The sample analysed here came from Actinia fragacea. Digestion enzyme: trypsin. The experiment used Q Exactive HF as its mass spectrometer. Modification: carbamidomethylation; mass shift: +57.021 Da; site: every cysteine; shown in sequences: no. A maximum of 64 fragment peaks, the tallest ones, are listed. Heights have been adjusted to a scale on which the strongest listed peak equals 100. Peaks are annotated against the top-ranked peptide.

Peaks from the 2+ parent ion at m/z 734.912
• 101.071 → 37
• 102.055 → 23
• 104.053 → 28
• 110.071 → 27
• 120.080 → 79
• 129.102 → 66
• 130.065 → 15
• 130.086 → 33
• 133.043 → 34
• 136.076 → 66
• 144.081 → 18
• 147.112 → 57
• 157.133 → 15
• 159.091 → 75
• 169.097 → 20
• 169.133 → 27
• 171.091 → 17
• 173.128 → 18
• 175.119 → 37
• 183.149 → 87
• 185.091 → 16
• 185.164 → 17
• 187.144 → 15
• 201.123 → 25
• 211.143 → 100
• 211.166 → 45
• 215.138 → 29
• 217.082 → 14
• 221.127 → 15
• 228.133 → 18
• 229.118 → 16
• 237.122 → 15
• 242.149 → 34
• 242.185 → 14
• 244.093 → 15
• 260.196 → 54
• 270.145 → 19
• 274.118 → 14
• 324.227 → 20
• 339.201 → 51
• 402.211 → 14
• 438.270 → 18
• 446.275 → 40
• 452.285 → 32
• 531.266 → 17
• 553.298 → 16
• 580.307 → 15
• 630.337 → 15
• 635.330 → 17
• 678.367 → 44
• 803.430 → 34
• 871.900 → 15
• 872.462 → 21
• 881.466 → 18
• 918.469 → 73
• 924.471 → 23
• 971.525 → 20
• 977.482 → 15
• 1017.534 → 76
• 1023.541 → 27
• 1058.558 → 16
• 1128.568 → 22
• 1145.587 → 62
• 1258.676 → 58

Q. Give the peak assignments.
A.
- 147.112: y_1
- 260.196: y_2
- 446.275: y_3
- 803.430: y_7
- 918.469: y_8
- 1017.534: y_9
- 1145.587: y_10
- 1258.676: y_11
- 678.367: y_12²⁺
- 211.143: b_2
- 324.227: b_3
- 452.285: b_4
- 924.471: b_9
- 1023.541: b_10
- 129.102: y_1-H2O
- 130.086: y_1-NH3
- 242.185: y_2-H2O
- 1128.568: y_10-NH3
- 183.149: a_2
- 228.133: int(QV)
- 242.149: int(LQ)
- 339.201: int(PLQ)
- 438.270: int(PLQV)
- 553.298: int(PLQVD)
- 101.071: immonium Q
- 159.091: immonium W

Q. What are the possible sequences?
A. LPLQVDGSNVWLK
Reliability: 99%

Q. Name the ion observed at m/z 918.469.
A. For m/z 918.469, the assignment is y_8: the last 8 residues (DGSNVWLK), charge 1+.

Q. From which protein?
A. Uncharacterized protein LOC116303355 (LOC116303355, A0A6P8IQR0, Actinia tenebrosa), residues 377 to 389 (other genes whose proteins hold it: 1).

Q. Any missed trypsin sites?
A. No missed cleavages.